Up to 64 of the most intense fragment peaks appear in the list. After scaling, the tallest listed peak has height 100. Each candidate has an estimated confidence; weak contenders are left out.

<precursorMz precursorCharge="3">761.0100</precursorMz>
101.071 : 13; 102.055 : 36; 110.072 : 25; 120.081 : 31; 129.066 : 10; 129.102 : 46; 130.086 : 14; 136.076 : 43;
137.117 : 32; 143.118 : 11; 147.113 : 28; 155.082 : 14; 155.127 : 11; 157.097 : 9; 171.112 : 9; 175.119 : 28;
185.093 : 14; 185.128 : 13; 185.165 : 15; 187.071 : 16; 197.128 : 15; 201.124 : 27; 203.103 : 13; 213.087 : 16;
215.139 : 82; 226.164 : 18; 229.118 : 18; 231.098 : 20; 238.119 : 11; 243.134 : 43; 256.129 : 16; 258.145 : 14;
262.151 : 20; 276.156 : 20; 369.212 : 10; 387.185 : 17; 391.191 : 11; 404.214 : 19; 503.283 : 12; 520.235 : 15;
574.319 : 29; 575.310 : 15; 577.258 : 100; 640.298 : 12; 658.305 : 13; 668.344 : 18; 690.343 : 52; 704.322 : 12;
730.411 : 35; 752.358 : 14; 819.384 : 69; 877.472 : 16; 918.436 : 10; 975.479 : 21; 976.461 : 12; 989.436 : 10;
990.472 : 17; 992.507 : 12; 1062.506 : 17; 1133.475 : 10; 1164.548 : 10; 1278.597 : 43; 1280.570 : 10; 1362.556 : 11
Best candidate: ETPGTLSSDTNDSGVELGEESR isolated at M+1 (0.90)
Mods: none | Elemental formula: C90H146N26O43 | Theoretical neutral mass: 2279.0037 Da | Share of listed intensity explained: 34% | Cleavages seen: 12 of 21
Interpreted peaks: 102.055: a(1), 175.119: y(1), 203.103: a(2), 213.087: b(2)-H2O, 231.098: b(2), 238.119: int TPG-H2O, 256.129: int TPG, 262.151: y(2), 369.212: int PGTL, 391.191: y(3), 520.235: y(4), 577.258: y(5), 690.343: y(6), 819.384: y(7), 975.479: y(9), 989.436: b(10), 1062.506: y(10), 1362.556: b(14)

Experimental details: Organism: Homo sapiens. Digestion: trypsin. Precursor fragmentation: HCD.